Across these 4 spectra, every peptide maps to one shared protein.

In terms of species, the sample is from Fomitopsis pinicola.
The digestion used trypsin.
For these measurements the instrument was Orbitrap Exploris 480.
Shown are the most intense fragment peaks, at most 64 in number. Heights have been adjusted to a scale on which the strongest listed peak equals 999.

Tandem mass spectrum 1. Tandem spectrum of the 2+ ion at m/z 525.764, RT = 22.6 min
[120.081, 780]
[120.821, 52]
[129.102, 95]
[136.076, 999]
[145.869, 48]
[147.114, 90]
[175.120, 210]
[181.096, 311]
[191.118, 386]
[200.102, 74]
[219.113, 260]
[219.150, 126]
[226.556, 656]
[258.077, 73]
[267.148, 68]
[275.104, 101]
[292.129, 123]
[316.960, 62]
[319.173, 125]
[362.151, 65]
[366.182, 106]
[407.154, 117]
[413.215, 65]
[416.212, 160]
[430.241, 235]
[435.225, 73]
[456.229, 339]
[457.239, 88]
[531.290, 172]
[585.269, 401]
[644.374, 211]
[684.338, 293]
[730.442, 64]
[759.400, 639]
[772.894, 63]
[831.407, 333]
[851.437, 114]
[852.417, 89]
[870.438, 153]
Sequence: YQDLTPSAR (99%)
Fragment ions:
[120.081, 780] ?
[120.821, 52] ?
[129.102, 95] ?
[136.076, 999] Imm-Y
[145.869, 48] ?
[147.114, 90] ?
[175.120, 210] y(1)
[181.096, 311] ?
[191.118, 386] ?
[200.102, 74] ?
[219.113, 260] ?
[219.150, 126] ?
[226.556, 656] ?
[258.077, 73] ?
[267.148, 68] ?
[275.104, 101] b(2)-NH3
[292.129, 123] b(2)
[316.960, 62] ?
[319.173, 125] ?
[362.151, 65] ?
[366.182, 106] ?
[407.154, 117] b(3)
[413.215, 65] y(4)-NH3
[416.212, 160] ?
[430.241, 235] y(4)
[435.225, 73] y(8)-H2O++
[456.229, 339] ?
[457.239, 88] ?
[531.290, 172] y(5)
[585.269, 401] ?
[644.374, 211] y(6)
[684.338, 293] ?
[730.442, 64] ?
[759.400, 639] y(7)
[772.894, 63] ?
[831.407, 333] ?
[851.437, 114] ?
[852.417, 89] ?
[870.438, 153] y(8)-NH3

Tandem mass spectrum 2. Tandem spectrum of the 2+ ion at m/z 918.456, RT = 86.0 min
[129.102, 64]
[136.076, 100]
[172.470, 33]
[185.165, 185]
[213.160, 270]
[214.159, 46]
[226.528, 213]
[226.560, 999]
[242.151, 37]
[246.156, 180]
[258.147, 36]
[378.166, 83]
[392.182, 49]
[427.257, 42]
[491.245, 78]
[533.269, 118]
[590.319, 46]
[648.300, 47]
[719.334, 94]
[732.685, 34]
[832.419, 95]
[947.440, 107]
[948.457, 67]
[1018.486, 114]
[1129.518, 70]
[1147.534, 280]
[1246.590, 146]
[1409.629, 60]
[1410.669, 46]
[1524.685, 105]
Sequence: LVVDYVEADIADATDAR (99%)
Fragment ions:
[129.102, 64] ?
[136.076, 100] Imm-Y
[172.470, 33] ?
[185.165, 185] a(2)
[213.160, 270] b(2)
[214.159, 46] ?
[226.528, 213] ?
[226.560, 999] ?
[242.151, 37] ?
[246.156, 180] y(2)
[258.147, 36] ?
[378.166, 83] VDY internal
[392.182, 49] YVE internal
[427.257, 42] b(4)
[491.245, 78] ?
[533.269, 118] y(5)
[590.319, 46] b(5)
[648.300, 47] y(6)
[719.334, 94] y(7)
[732.685, 34] ?
[832.419, 95] y(8)
[947.440, 107] y(9)
[948.457, 67] ?
[1018.486, 114] y(10)
[1129.518, 70] y(11)-H2O
[1147.534, 280] y(11)
[1246.590, 146] y(12)
[1409.629, 60] ?
[1410.669, 46] ?
[1524.685, 105] y(14)

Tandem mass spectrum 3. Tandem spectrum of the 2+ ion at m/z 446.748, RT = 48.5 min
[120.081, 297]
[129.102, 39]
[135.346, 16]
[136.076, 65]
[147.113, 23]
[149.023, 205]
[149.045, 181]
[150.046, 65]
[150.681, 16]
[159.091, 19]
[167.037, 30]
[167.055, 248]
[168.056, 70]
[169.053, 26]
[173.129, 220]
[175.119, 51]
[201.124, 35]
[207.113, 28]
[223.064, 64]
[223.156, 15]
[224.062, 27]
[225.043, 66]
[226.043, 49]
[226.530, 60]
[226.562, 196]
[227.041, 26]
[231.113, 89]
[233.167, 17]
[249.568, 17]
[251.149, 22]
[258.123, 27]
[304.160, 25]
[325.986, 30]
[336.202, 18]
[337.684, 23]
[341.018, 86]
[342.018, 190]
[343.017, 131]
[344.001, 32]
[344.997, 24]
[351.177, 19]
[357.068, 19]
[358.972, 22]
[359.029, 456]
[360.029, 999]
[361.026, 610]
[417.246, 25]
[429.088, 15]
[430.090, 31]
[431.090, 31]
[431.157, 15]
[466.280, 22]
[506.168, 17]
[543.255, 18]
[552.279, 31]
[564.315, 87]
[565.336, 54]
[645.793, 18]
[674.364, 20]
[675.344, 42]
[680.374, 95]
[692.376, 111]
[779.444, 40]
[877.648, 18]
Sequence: SLQFLER (98%)
Fragment ions:
[120.081, 297] Imm-F
[129.102, 39] ?
[135.346, 16] ?
[136.076, 65] ?
[147.113, 23] ?
[149.023, 205] ?
[149.045, 181] ?
[150.046, 65] ?
[150.681, 16] ?
[159.091, 19] ?
[167.037, 30] ?
[167.055, 248] ?
[168.056, 70] ?
[169.053, 26] ?
[173.129, 220] a(2)
[175.119, 51] y(1)
[201.124, 35] b(2)
[207.113, 28] ?
[223.064, 64] ?
[223.156, 15] ?
[224.062, 27] ?
[225.043, 66] ?
[226.043, 49] ?
[226.530, 60] ?
[226.562, 196] ?
[227.041, 26] ?
[231.113, 89] ?
[233.167, 17] ?
[249.568, 17] ?
[251.149, 22] ?
[258.123, 27] ?
[304.160, 25] y(2)
[325.986, 30] ?
[336.202, 18] ?
[337.684, 23] y(5)-H2O++
[341.018, 86] ?
[342.018, 190] ?
[343.017, 131] ?
[344.001, 32] ?
[344.997, 24] ?
[351.177, 19] ?
[357.068, 19] ?
[358.972, 22] ?
[359.029, 456] ?
[360.029, 999] ?
[361.026, 610] ?
[417.246, 25] y(3)
[429.088, 15] ?
[430.090, 31] ?
[431.090, 31] ?
[431.157, 15] ?
[466.280, 22] ?
[506.168, 17] ?
[543.255, 18] ?
[552.279, 31] ?
[564.315, 87] y(4)
[565.336, 54] ?
[645.793, 18] ?
[674.364, 20] y(5)-H2O
[675.344, 42] y(5)-NH3
[680.374, 95] ?
[692.376, 111] y(5)
[779.444, 40] ?
[877.648, 18] ?

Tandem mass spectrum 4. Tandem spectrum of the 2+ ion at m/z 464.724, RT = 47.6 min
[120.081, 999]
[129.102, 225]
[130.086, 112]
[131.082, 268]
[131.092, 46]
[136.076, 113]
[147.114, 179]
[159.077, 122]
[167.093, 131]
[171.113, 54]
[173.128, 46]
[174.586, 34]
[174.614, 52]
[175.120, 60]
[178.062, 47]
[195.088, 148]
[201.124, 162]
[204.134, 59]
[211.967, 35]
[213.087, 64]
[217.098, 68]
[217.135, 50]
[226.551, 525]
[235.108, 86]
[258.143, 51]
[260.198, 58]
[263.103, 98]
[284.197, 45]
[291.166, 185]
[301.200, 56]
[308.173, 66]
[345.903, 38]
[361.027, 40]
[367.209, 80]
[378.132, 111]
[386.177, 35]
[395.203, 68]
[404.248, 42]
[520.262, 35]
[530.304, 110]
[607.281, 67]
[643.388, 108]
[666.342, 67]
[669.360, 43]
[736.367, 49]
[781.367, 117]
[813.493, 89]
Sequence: FDDFISGK (99%)
Fragment ions:
[120.081, 999] Imm-F
[129.102, 225] y(1)-H2O
[130.086, 112] y(1)-NH3
[131.082, 268] ?
[131.092, 46] ?
[136.076, 113] ?
[147.114, 179] y(1)
[159.077, 122] ?
[167.093, 131] ?
[171.113, 54] ?
[173.128, 46] ?
[174.586, 34] ?
[174.614, 52] ?
[175.120, 60] ?
[178.062, 47] ?
[195.088, 148] ?
[201.124, 162] ?
[204.134, 59] y(2)
[211.967, 35] ?
[213.087, 64] ?
[217.098, 68] ?
[217.135, 50] ?
[226.551, 525] ?
[235.108, 86] a(2)
[258.143, 51] ISG internal
[260.198, 58] ?
[263.103, 98] b(2)
[284.197, 45] ?
[291.166, 185] y(3)
[301.200, 56] ?
[308.173, 66] ?
[345.903, 38] ?
[361.027, 40] ?
[367.209, 80] ?
[378.132, 111] b(3)
[386.177, 35] ?
[395.203, 68] ?
[404.248, 42] y(4)
[520.262, 35] ?
[530.304, 110] ?
[607.281, 67] ?
[643.388, 108] ?
[666.342, 67] y(6)
[669.360, 43] ?
[736.367, 49] ?
[781.367, 117] y(7)
[813.493, 89] ?
Another precursor seems to contribute: IGLLIQNR, 2+, precursor 463.79. Ions: b(2) = 171.11, y(1) = 175.12, b(3) = 284.20, y(4) = 530.30, y(5) = 643.39, y(7) = 813.49

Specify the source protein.
Uncharacterized protein (FOMPIDRAFT_130886, S8DUT2, Fomitopsis schrenkii).

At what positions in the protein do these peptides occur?
LVVDYVEADIADATDAR (273-289), FDDFISGK (500-507), SLQFLER (581-587), YQDLTPSAR (629-637).

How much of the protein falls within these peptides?
6% coverage, from 41 of 716 residues.